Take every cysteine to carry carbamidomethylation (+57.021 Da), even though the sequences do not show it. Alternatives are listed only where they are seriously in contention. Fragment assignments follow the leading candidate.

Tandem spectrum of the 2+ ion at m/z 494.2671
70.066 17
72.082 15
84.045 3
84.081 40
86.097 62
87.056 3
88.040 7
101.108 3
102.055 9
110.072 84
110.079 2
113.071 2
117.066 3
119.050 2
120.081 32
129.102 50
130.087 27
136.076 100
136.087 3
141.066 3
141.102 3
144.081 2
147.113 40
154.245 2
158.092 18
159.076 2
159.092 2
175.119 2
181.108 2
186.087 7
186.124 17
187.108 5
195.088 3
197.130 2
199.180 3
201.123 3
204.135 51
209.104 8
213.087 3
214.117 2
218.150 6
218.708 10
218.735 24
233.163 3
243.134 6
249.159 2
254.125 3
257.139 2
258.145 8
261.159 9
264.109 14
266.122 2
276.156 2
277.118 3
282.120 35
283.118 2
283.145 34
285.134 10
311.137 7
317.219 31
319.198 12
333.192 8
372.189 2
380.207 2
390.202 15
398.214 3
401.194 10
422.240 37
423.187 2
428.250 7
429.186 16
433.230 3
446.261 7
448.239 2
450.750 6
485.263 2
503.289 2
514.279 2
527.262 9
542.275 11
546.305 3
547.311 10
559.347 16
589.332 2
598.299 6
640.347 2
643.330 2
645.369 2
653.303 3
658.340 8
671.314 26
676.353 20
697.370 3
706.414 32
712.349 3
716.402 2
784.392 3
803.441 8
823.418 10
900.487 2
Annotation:
84.045,E-H2O immonium
84.081,K-NH3 immonium
86.097,L/I immonium
101.108,K immonium
102.055,E immonium
110.072,H immonium
117.066,a2
120.081,F immonium
129.102,y1-H2O
130.087,y1-NH3
147.113,y1
186.124,y2-H2O
187.108,y2-NH3
195.088,int GH
204.135,y2
233.163,int FL-CO
243.134,int LE
254.125,a3
257.139,int HF-CO
261.159,int FL
264.109,b3-H2O
282.120,b3
285.134,int HF
317.219,y3
372.189,int FLE-H2O
390.202,int FLE
401.194,a4
422.240,y7 2+
428.250,y4-H2O
429.186,b4
446.261,y4
450.750,y8 2+
485.263,prec-H2O 2+
503.289,int FLEI
514.279,a5
527.262,int HFLE
542.275,b5
559.347,y5
653.303,b6-H2O
671.314,b6
706.414,y6
784.392,b7
823.418,b8-H2O
900.487,y8
Candidate: SGHFLEIGK
Conf.: very strong
Mods: none; Formula: C45H70N12O13; Calculated mass: 986.5185 Da; Matched intensity: 64%; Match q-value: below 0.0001; Neutral mass: 986.520 Da; Order not fixed by the main ion series: none
Likely also present: YFEVETAK, 2+, precursor 493.75. Ions: y2 218.150, b2 311.137, y3 319.198, y4 448.239, y5 547.311, y6 676.353

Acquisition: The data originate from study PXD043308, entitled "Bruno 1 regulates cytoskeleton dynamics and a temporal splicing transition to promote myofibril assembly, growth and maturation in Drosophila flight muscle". The origin of the sample is Drosophila melanogaster. Dissected flight muscle (30 flies per sample) processed with iST kit (trypsin); peptides separated on 25 cm C18 nanoLC column, 100 min gradient; Q Exactive HF, data-dependent top-10 acquisition, label-free. Recorded for this sample: material: flight muscle. For digestion, trypsin was used. Which instrument and fragmentation? Q Exactive HF and HCD.